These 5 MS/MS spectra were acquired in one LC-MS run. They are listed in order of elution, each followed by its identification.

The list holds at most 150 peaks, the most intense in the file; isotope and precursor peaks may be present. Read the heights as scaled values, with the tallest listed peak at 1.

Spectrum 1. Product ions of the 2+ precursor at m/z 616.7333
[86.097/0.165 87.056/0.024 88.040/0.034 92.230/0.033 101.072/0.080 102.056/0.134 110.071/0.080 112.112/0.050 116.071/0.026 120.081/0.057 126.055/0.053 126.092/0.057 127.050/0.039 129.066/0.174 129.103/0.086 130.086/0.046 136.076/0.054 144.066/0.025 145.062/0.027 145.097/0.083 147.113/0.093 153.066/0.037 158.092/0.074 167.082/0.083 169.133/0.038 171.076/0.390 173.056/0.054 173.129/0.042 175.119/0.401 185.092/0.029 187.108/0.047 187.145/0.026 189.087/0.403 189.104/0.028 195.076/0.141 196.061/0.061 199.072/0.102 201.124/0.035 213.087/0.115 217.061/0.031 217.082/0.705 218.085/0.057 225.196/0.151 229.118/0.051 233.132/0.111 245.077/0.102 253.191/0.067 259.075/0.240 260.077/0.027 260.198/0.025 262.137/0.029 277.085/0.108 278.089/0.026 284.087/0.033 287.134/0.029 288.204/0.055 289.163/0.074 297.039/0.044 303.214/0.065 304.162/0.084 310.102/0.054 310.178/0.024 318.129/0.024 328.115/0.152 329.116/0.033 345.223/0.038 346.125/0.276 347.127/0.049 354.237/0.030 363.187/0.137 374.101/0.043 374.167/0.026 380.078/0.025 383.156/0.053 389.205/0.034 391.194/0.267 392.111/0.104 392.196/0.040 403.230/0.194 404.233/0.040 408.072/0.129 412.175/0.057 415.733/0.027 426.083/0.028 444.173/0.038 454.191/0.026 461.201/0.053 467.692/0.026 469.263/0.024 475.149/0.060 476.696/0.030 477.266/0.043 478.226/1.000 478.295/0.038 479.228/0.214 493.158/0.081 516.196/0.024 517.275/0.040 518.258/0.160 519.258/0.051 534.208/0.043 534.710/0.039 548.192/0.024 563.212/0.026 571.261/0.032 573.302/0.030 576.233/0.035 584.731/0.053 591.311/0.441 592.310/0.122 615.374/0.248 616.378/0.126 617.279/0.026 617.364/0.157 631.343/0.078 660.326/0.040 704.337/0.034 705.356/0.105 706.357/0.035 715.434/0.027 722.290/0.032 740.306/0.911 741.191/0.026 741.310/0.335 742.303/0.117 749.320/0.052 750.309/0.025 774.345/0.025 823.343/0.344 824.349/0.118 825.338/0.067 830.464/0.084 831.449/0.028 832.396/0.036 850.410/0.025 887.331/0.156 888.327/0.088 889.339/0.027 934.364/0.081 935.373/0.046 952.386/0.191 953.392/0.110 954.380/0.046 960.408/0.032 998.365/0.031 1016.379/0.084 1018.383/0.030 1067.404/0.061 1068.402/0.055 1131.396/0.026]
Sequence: TDEM[+15.9949]C[+45.9877]LSSER
Assignment confidence: very likely
Fragment ions:
y4+: 478.226
y6+: 740.306
b2+: 217.082
y5+: 591.311
a2+: 189.087
y1+: 175.119
y7-CH4SO+: 823.343
y6+ isotope: 741.310
b3+: 346.125
y3+: 391.194
internal EM[+15.9949]-H2O: 259.075
y4+ isotope: 479.228
y8-CH4SO+: 952.386
immonium L/I: 86.097
b3-H2O+: 328.115
immonium E: 102.056
internal EM[+15.9949]C[+45.9877]-H2O: 408.072
y5+ isotope: 592.310
y7-CH4SO+ isotope: 824.349
y8-CH4SO+ isotope: 953.392
internal EM[+15.9949]: 277.085
internal DEM[+15.9949]: 392.111
internal DE: 245.077
b2-H2O+: 199.072
y2+: 304.162
y8+: 1016.379
b4+: 493.158
y1-NH3+: 158.092
b4-H2O+: 475.149
y7-CH4SO++: 412.175
b2+ isotope: 218.085
precursor-CH4SO++: 584.731
y4-NH3+: 461.201
b3+ isotope: 347.127
internal M[+15.9949]C[+45.9877]: 297.039
internal DEM[+15.9949]-H2O: 374.101
internal LS-CO: 173.129
y3+ isotope: 392.196
y7++: 444.173
internal LS: 201.124
immonium D: 88.040
b3-H2O+ isotope: 329.116
y6-H2O+: 722.290
y8-H2O+: 998.365
y5-H2O+: 573.302
y2-NH3+: 287.134
internal EM[+15.9949]C[+45.9877]: 426.083
internal EM[+15.9949]-H2O isotope: 260.077
y3-NH3+: 374.167
internal EM[+15.9949] isotope: 278.089
a3+: 318.129

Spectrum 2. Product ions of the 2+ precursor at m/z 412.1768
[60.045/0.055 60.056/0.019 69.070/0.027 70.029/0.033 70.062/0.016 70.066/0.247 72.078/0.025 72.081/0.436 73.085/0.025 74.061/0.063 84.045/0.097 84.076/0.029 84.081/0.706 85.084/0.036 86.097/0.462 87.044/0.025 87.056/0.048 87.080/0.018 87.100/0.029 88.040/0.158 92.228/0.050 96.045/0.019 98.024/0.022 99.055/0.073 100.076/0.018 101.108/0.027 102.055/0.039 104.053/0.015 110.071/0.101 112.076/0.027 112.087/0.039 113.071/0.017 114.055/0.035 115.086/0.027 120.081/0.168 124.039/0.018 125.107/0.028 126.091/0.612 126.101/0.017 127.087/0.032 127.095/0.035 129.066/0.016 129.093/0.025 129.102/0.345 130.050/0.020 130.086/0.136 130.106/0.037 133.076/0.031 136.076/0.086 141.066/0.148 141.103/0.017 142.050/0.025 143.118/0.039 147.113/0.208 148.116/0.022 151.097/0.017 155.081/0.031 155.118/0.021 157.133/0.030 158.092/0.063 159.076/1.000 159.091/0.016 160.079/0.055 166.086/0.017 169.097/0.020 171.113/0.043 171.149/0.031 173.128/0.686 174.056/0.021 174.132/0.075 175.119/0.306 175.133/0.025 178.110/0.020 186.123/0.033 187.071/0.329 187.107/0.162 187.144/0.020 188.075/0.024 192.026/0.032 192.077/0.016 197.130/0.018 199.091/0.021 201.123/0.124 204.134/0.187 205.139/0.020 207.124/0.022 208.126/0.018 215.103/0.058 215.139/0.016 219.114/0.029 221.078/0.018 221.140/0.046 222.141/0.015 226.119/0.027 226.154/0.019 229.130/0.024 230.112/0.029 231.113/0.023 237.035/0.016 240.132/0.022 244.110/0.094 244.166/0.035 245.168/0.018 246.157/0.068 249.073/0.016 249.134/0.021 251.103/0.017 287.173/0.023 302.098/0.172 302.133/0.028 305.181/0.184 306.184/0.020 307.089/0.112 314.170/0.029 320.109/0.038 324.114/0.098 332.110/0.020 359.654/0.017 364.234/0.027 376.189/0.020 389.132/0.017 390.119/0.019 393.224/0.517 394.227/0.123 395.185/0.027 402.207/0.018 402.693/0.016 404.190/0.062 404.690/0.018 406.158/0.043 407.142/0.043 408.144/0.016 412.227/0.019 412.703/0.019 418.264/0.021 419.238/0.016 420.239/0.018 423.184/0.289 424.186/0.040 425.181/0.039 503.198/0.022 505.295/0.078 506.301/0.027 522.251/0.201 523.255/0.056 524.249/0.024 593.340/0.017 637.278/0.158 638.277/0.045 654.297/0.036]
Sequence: DADVVC[+45.9877]R
Assignment confidence: very likely
Fragment ions:
a2+: 159.076
immonium V: 72.081
b2+: 187.071
y1+: 175.119
y3+: 423.184
y4+: 522.251
b3+: 302.098
y5+: 637.278
a1+: 88.040
y2-NH3+: 307.089
y2+: 324.114
y1-NH3+: 158.092
y4+ isotope: 523.255
a2+ isotope: 160.079
y5+ isotope: 638.277
y3-NH3+: 406.158
y3+ isotope: 424.186
immonium R-NH3: 112.087
internal DVV: 314.170
immonium V isotope: 73.085
b2+ isotope: 188.075

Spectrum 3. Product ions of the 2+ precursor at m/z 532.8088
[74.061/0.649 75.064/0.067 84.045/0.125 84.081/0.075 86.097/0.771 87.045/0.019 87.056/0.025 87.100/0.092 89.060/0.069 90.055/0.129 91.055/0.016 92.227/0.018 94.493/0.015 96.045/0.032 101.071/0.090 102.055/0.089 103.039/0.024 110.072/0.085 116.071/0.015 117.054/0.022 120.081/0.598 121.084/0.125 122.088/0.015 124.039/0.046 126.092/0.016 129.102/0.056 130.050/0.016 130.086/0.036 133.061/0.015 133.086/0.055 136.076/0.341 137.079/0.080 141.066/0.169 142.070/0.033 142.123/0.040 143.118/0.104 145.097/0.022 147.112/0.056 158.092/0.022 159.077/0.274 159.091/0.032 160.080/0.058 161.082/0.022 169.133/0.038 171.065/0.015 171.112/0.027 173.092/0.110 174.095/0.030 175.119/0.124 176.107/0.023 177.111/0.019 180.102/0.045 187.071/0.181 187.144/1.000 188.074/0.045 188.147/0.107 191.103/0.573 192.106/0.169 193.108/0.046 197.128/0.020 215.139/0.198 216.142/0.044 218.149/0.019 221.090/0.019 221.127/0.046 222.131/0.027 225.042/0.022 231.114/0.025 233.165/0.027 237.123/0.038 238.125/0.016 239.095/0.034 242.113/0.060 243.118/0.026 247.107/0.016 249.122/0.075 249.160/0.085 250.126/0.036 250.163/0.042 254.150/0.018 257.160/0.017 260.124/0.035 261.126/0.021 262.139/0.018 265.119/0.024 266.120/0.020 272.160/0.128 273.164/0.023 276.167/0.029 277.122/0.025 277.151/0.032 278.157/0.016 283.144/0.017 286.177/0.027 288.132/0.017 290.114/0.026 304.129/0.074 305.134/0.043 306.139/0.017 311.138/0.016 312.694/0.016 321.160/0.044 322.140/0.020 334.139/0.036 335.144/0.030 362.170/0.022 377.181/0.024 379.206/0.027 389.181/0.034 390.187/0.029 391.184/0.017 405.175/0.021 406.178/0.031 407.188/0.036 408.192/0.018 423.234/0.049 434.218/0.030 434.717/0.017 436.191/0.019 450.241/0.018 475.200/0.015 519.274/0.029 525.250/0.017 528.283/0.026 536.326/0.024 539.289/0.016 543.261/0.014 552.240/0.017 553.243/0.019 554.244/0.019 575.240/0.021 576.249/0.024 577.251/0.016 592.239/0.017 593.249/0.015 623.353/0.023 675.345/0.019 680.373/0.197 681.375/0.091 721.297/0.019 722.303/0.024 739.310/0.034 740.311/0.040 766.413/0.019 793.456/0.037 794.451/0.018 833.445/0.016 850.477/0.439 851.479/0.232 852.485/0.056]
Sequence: TIGIGSYVVR
Assignment confidence: near certain
Mods: none; Precursor mass error: +0.4 ppm; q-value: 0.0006
Fragment ions:
a2+: 187.144
immonium L/I: 86.097
a1+: 74.061
y8+: 850.477
immonium Y: 136.076
y8+ isotope: 851.479
b2+: 215.139
y6+: 680.373
b3+: 272.160
y1+: 175.119
a2+ isotope: 188.147
internal IG-CO: 143.118
immonium L/I isotope: 87.100
y6+ isotope: 681.375
immonium Y isotope: 137.079
a1+ isotope: 75.064
y8+ 2nd isotope: 852.485
b2+ isotope: 216.142
y7+: 793.456
internal IG: 171.112
y5+: 623.353
b3+ isotope: 273.164
y1-NH3+: 158.092
b2-H2O+: 197.128
b3-H2O+: 254.150
y2-NH3+: 257.160
y8-NH3+: 833.445

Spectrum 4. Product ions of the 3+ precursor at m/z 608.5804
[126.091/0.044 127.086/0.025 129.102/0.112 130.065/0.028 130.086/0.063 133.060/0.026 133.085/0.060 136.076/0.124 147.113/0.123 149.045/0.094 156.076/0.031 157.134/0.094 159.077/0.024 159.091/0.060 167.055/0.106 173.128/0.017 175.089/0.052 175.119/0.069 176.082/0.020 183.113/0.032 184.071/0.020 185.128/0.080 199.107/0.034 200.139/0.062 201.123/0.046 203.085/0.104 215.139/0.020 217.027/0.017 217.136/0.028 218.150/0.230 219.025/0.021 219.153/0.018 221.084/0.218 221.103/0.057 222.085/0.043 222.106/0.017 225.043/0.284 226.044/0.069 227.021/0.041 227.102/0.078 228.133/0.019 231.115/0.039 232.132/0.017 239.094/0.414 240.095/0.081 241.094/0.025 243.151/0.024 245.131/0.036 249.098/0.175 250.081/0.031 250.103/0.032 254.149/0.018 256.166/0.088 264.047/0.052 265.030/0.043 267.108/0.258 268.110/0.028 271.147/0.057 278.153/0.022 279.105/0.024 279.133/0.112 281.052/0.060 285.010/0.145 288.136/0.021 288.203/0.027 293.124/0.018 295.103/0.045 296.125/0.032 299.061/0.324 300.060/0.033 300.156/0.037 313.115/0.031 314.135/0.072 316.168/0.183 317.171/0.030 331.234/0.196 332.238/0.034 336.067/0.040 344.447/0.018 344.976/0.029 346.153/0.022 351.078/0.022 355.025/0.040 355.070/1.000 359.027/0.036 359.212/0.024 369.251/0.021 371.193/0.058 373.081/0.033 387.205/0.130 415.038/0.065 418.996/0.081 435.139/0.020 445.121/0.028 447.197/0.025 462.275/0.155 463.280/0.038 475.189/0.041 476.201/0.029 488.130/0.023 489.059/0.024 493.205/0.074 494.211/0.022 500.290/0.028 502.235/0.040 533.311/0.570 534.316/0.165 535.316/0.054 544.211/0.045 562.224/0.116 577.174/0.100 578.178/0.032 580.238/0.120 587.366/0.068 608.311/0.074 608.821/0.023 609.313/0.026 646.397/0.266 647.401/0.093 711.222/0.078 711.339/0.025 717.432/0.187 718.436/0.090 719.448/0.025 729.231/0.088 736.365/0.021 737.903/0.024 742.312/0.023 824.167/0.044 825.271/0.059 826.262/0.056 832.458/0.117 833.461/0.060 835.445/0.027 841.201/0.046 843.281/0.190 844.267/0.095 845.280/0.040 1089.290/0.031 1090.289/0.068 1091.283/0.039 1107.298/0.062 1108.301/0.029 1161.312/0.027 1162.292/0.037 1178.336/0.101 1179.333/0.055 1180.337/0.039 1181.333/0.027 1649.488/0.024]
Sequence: EHPESC[+45.9877]NC[+45.9877]DAIAMLAK
Assignment confidence: very likely
Fragment ions:
y5+: 533.311
y6+: 646.397
b2+: 267.108
y2+: 218.150
y3+: 331.234
b7+: 843.281
y7+: 717.432
internal IAM: 316.168
b2-H2O+: 249.098
y5+ isotope: 534.316
y4+: 462.275
internal AIAM: 387.205
y1+: 147.113
b5+: 580.238
y8+: 832.458
b5-H2O+: 562.224
y1-H2O+: 129.102
b10+: 1178.336
internal PESC[+45.9877]N: 577.174
y6+ isotope: 647.401
y7+ isotope: 718.436
internal AIA: 256.166
b6+: 729.231
b6-H2O+: 711.222
b4+: 493.205
internal PES: 314.135
y1-NH3+: 130.086
b9+: 1107.298
y2-H2O+: 200.139
y8+ isotope: 833.461
b7-H2O+: 825.271
internal DAIA: 371.193
b10+ isotope: 1179.333
y5+ 2nd isotope: 535.316
y2-NH3+: 201.123
b4-H2O+: 475.189
internal C[+45.9877]DA: 336.067
b10+ 2nd isotope: 1180.337
y4+ isotope: 463.280
internal DAI: 300.156
y3+ isotope: 332.238
internal PES-H2O: 296.125
internal PESC[+45.9877]N isotope: 578.178
b2-H2O+ isotope: 250.103
b9-H2O+: 1089.290
internal IAM isotope: 317.171
b9+ isotope: 1108.301
b2+ isotope: 268.110
b10+ 3rd isotope: 1181.333
b10-NH3+: 1161.312
b8-NH3++: 488.130
b3-H2O+: 346.153
internal SC[+45.9877]N: 351.078
b4+ isotope: 494.211
y2+ isotope: 219.153

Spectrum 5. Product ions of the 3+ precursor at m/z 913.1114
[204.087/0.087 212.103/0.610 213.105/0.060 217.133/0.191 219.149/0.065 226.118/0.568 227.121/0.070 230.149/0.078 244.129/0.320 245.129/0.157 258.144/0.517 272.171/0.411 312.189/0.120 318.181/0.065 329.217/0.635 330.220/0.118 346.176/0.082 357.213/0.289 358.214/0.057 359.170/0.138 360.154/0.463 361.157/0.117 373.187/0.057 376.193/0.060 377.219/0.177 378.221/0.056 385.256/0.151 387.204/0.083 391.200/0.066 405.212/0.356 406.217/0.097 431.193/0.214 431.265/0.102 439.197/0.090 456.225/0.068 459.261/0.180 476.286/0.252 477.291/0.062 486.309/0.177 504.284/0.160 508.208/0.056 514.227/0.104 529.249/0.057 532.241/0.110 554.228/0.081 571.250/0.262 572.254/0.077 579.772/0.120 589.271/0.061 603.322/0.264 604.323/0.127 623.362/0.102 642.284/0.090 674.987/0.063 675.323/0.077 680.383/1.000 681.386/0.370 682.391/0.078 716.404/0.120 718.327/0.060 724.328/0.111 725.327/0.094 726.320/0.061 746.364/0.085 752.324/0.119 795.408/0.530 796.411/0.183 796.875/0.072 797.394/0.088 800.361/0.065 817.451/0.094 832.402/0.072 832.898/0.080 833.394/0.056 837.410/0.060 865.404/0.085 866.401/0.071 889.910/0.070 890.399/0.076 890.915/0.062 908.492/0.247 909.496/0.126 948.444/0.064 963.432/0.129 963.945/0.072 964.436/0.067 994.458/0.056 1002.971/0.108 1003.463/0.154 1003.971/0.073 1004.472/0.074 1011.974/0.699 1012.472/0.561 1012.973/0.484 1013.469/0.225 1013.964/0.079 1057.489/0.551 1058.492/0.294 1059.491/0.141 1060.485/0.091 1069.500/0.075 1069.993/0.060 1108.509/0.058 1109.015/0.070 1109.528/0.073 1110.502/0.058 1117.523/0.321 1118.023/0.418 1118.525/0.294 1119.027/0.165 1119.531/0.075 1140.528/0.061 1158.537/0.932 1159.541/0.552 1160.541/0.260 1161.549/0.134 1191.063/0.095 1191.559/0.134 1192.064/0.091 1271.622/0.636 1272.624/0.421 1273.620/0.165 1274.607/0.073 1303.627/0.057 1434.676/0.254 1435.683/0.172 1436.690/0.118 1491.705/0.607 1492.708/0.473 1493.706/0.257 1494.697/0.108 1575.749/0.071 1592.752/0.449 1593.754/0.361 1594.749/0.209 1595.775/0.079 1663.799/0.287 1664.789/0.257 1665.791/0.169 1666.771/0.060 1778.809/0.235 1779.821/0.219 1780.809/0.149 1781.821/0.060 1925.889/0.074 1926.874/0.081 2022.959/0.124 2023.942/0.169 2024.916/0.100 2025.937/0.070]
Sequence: VSGLFPNPFDATGYLTC[+45.9877]IDGHTLPR
Assignment confidence: very likely
Fragment ions:
y6+: 680.383
y10+: 1158.537
y18++: 1011.974
y11+: 1271.622
a4+: 329.217
internal PN: 212.103
y13+: 1491.705
b3-H2O+: 226.118
y18++ isotope: 1012.472
y10+ isotope: 1159.541
y9+: 1057.489
y7+: 795.408
internal SGL: 258.144
y18++ 2nd isotope: 1012.973
y13+ isotope: 1492.708
internal PFD: 360.154
y14+: 1592.752
y11+ isotope: 1272.624
y20++ isotope: 1118.023
y2+: 272.171
y6+ isotope: 681.386
y14+ isotope: 1593.754
internal SGLF: 405.212
y20++: 1117.523
b3+: 244.129
y9+ isotope: 1058.492
y20++ 2nd isotope: 1118.525
b4+: 357.213
y15+: 1663.799
internal PNPFD: 571.250
y10+ 2nd isotope: 1160.541
y13+ 2nd isotope: 1493.706
y15+ isotope: 1664.789
y12+: 1434.676
a5+: 476.286
y8+: 908.492
y16+: 1778.809
y18++ 3rd isotope: 1013.469
y16+ isotope: 1779.821
internal PFDA: 431.193
y14+ 2nd isotope: 1594.749
internal FP-CO: 217.133
y7+ isotope: 796.411
y4+: 486.309
y12+ isotope: 1435.683
y15+ 2nd isotope: 1665.791
y11+ 2nd isotope: 1273.620
y20++ 3rd isotope: 1119.027
b5+: 504.284
internal FP: 245.129
y18-NH3++: 1003.463
y3+: 385.256
y16+ 2nd isotope: 1780.809
y9+ 2nd isotope: 1059.491
internal FPN: 359.170
y21++ isotope: 1191.559
y10+ 3rd isotope: 1161.549
y8+ isotope: 909.496
y18+: 2022.959
y10++: 579.772
y5++: 312.189
a4+ isotope: 330.220
y12+ 2nd isotope: 1436.690
internal PFD isotope: 361.157
internal PFDAT: 532.241
y13+ 3rd isotope: 1494.697
y18-H2O++: 1002.971
y5+: 623.362
internal SGLF isotope: 406.217
y21++: 1191.063
y21++ 2nd isotope: 1192.064
y9+ 3rd isotope: 1060.485
internal PNPFDA: 642.284
y13++: 746.364
y15++ isotope: 832.898
y6+ 2nd isotope: 682.391
internal PNPFD isotope: 572.254
y18-NH3++ 2nd isotope: 1004.472
y17+: 1925.889
y18-NH3++ isotope: 1003.971
y14++: 796.875
y15++: 832.402
y16++: 889.910
b3-H2O+ isotope: 227.121
y20-H2O++ isotope: 1109.015
internal FPNP: 456.225
internal GLF: 318.181
a5+ isotope: 477.291
y10-H2O+: 1140.528
y16+ 3rd isotope: 1781.821
internal PN isotope: 213.105
y20-H2O++: 1108.509
internal LFP: 358.214
y9++: 529.249
b13+: 1303.627
y15++ 2nd isotope: 833.394

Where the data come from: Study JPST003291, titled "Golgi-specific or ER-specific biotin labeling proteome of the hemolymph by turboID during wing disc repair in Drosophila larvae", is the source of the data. Sample origin: Drosophila melanogaster. Proteins were digested with trypsin. The peptide ions were fragmented by HCD; the mass spectrometer was Q Exactive.